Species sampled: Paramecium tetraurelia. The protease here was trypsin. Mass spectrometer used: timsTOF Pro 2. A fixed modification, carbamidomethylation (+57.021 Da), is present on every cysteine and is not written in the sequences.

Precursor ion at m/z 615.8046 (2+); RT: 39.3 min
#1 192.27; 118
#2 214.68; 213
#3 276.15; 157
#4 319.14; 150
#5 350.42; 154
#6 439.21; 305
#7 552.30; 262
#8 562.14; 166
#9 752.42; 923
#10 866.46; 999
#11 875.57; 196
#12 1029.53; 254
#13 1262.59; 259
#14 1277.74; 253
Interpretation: GGSYNSILYEK [0.99]
Mods: none
Precursor error: +1.5 ppm
Matched intensity: 66%
Bonds covered: 6 of 10
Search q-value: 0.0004
Protein's organism: Paramecium tetraurelia
Precursor neutral mass: 1229.595 Da
Order taken from the database: G1-S3, S6-I7, E10-K11
Assignments:
y2: 276.15
y3: 439.21
y4: 552.30
y6: 752.42
y7: 866.46
y8: 1029.53